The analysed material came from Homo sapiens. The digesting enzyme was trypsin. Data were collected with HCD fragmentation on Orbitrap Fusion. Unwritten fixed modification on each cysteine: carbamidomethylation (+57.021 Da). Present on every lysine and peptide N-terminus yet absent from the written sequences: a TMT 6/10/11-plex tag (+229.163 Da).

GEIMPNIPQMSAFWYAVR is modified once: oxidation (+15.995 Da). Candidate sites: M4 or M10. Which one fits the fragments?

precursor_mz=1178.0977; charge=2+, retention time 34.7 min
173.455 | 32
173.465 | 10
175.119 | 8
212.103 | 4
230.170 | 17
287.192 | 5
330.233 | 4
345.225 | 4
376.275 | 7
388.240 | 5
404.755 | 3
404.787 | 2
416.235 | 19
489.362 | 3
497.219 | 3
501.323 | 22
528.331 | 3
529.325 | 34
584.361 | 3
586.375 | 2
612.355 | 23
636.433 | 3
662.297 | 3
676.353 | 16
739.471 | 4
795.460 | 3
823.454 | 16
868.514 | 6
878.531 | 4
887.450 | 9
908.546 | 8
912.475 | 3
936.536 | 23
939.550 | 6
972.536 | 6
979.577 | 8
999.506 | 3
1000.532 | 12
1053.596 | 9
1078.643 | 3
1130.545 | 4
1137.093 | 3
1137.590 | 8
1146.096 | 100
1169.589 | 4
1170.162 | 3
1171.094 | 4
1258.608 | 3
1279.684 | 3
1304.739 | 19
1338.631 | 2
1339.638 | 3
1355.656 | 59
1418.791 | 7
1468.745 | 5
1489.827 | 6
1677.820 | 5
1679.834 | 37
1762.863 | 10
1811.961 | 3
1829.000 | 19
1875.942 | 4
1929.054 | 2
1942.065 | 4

M4, not M10, is consistent with b4 at 676.353, y11 at 1355.656 and y14 at 1679.834. Site = M4; peptide = GEIM[+15.9949]PNIPQMSAFWYAVR.

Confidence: secure, 99%
Peak annotations:
175.119 → y1
345.225 → y3
912.475 → y7
999.506 → y8
1130.545 → y9
1258.608 → y10
1355.656 → y11
1468.745 → y12
1679.834 → y14
287.192 → b1
416.235 → b2
676.353 → b4
887.450 → b6
1000.532 → b7
1338.631 → y11-NH3
612.355 → b4-CH4SO
823.454 → b6-CH4SO
936.536 → b7-CH4SO
388.240 → a2
501.323 → a3
972.536 → a7
1146.096 → precursor-CH4SO 2+
1169.589 → precursor-NH3 2+
497.219 → FWY internal
662.297 → PQMSAF internal
230.170 → intact tag
1339.638 → y11-NH3 13C